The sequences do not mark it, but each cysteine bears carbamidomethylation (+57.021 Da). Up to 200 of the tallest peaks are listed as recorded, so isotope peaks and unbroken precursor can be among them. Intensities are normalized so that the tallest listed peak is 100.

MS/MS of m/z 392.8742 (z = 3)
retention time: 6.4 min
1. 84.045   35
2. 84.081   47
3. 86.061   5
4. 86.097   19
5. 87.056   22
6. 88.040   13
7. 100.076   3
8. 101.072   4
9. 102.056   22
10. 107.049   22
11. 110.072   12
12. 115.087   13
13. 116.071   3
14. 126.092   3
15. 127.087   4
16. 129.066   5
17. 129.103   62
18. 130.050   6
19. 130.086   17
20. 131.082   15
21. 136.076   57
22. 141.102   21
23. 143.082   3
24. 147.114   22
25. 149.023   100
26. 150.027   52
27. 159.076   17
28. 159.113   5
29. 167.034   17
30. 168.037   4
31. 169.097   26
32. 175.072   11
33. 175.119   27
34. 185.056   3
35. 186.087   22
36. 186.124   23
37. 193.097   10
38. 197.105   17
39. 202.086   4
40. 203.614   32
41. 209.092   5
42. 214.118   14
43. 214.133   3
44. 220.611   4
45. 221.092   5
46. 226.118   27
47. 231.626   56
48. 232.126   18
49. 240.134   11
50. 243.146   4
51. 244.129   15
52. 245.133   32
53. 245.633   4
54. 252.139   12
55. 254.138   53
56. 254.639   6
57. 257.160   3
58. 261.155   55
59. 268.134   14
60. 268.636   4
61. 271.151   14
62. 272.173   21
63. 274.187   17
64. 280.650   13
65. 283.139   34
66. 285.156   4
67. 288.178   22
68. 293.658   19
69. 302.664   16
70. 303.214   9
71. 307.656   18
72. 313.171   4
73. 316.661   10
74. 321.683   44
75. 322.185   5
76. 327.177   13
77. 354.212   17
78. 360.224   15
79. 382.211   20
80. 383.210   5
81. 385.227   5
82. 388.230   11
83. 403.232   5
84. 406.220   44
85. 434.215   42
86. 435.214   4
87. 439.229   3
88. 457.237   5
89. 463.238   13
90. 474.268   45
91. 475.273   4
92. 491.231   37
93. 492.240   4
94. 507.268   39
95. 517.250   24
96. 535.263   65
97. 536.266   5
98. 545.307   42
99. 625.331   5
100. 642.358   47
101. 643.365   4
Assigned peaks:
m/z 84.081: imm K-NH3
m/z 87.056: imm N
m/z 129.103: y1-H2O
m/z 130.086: y1-NH3
m/z 131.082: y2²⁺
m/z 136.076: imm Y
m/z 147.114: y1
m/z 197.105: b2-NH3
m/z 214.133: b2
m/z 243.146: y2-H2O
m/z 244.129: y2-NH3
m/z 261.155: y2
m/z 268.134: b5²⁺
m/z 268.636: b5²⁺ isotope
m/z 271.151: b3
m/z 283.139: int PAN
m/z 285.156: int ANV
m/z 307.656: b6-H2O²⁺
m/z 313.171: y6-NH3²⁺
m/z 316.661: b6²⁺
m/z 321.683: y6²⁺
m/z 322.185: y6²⁺ isotope
m/z 360.224: y3
m/z 382.211: int PANV
m/z 406.220: a4
m/z 434.215: b4
m/z 435.214: b4 isotope
m/z 457.237: y4-NH3
m/z 474.268: y4
m/z 475.273: y4 isotope
m/z 507.268: a5
m/z 517.250: b5-H2O
m/z 535.263: b5
m/z 536.266: b5 isotope
m/z 545.307: y5
m/z 625.331: y6-NH3
m/z 642.358: y6
m/z 643.365: y6 isotope
Interpretation: GRGYTPANVNK
Assignment confidence: very strong
Mods: none; Monoisotopic mass: 1175.6047 Da; Bonds covered: 9 of 10; Protein: DNA-directed RNA polymerase subunit alpha (rpoA, Q1D748); Protein positions: 155-165; Precursor neutral mass: 1175.601 Da

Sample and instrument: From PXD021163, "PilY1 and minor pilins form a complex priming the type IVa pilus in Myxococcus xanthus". Biological source: Myxococcus xanthus DK 1622. Conditions of this sample: strain: DK1622 derivative. enzyme=trypsin. The peptides were measured on Q Exactive.